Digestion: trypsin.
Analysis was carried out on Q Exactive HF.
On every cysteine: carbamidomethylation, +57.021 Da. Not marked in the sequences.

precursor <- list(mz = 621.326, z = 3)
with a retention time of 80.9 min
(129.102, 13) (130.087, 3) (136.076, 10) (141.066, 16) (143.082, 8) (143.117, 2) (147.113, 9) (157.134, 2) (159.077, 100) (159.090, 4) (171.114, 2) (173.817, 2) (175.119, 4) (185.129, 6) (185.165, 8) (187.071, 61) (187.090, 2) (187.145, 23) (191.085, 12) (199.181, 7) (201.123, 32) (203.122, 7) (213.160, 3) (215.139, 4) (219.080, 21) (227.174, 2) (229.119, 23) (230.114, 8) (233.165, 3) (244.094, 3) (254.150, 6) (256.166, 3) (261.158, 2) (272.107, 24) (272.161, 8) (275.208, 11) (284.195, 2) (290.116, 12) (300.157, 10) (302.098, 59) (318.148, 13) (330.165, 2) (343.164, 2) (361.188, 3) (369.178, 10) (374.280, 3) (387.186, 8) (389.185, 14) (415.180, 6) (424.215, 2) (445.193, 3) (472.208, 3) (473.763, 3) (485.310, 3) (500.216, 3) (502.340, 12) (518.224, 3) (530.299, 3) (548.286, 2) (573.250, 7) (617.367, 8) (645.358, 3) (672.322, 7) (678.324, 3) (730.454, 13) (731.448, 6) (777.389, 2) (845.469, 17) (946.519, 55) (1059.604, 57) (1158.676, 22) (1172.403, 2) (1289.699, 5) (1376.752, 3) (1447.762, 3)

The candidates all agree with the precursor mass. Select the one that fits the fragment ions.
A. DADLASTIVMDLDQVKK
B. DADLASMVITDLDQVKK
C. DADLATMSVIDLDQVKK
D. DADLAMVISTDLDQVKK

Which one? B, DADLASMVITDLDQVKK. A count of matched b and y ions gives 15 for A, 20 for B, 12 for C and 14 for D.

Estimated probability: 99%
Peak identities:
| m/z | ion |
|---|---|
| 159.077 | a2 |
| 187.071 | b2 |
| 302.098 | b3 |
| 1059.604 | y9 |
| 946.519 | y8 |
| 201.123 | internal DL-CO |
| 272.107 | internal ASM-H2O |
| 229.119 | internal DL |
| 187.145 | internal IT-CO |
| 1158.676 | y10 |
| 219.080 | internal SM |
| 845.469 | y7 |
| 389.185 | internal ASMV |
| 730.454 | y6 |
| 318.148 | internal SMV |
| 129.102 | y1-H2O |
| 502.340 | y4 |
| 191.085 | internal SM-CO |
| 290.116 | internal ASM |
| 275.208 | y2 |
| 300.157 | internal ADL |
| 147.113 | y1 |
| 185.165 | internal VI-CO |
| 387.186 | a4 |
| 617.367 | y5 |
| 272.161 | internal LAS |
| 573.250 | b6 |
| 254.150 | internal LAS-H2O |
| 185.129 | internal LA |
| 415.180 | b4 |
| 1289.699 | y11 |
| 215.139 | internal IT |
| 213.160 | internal VI |
| 374.280 | y3 |
| 645.358 | y11(2+) |
| 1376.752 | y12 |
| 473.763 | y8(2+) |
| 445.193 | internal TDLD |
| 130.087 | y1-NH3 |
| 244.094 | internal DQ |
| 530.299 | y9(2+) |
| 485.310 | y4-NH3 |
| 1447.762 | y13 |
| 343.164 | internal DQV |
| 157.134 | internal LA-CO |
| 330.165 | internal ITD |